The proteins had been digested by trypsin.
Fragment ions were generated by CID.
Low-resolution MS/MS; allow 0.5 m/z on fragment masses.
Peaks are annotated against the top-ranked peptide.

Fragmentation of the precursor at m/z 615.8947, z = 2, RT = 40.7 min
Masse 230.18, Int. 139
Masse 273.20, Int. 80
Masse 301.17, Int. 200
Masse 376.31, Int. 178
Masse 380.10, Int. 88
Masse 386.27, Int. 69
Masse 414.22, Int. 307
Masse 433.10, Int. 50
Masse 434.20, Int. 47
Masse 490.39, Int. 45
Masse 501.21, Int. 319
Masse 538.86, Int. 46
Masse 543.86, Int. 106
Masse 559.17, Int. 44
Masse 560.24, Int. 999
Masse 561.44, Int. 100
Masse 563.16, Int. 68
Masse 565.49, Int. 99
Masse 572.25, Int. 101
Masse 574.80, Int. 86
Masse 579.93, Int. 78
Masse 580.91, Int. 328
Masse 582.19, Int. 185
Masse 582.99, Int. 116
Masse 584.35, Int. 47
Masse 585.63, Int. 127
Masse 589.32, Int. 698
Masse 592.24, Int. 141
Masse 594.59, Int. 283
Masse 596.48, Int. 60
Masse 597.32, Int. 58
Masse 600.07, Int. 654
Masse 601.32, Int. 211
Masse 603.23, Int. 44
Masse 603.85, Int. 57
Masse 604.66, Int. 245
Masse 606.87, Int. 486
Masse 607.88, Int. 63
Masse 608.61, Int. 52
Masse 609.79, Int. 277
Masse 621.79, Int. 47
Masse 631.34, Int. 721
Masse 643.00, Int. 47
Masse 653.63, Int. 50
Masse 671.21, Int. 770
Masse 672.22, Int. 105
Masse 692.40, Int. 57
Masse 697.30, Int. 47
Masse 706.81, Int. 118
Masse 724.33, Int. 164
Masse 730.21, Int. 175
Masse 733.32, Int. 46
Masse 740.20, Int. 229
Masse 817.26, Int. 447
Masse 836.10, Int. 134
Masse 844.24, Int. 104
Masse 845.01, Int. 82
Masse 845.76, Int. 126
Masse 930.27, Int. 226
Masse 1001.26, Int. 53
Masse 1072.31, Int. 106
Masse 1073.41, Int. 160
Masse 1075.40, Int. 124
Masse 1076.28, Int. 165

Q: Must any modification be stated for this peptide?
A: Yes, this peptide carries a TMT 6/10/11-plex tag on the N-terminus and a TMT 6/10/11-plex tag on K8.

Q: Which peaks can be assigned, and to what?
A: 376.31 [y1 +K[TMT6plex]] | 560.24 [y3 +PS] | 631.34 [y4 +A] | 730.21 [y5 +V] | 817.26 [y6 +S] | 930.27 [y7 +L] | 301.17 [b1 +[TMT6plex]-A] | 414.22 [b2 +L] | 501.21 [b3 +S] | 600.07 [b4 +V] | 671.21 [b5 +A] | 582.19 [b4-H2O] | 273.20 [a1] | 386.27 [a2] | 606.87 [parent-H2O++] | 672.22 [b5 isotope]

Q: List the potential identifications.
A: [TMT6plex]-ALSVAPSK[TMT6plex]
How sure: very strong, 99%
Next best: none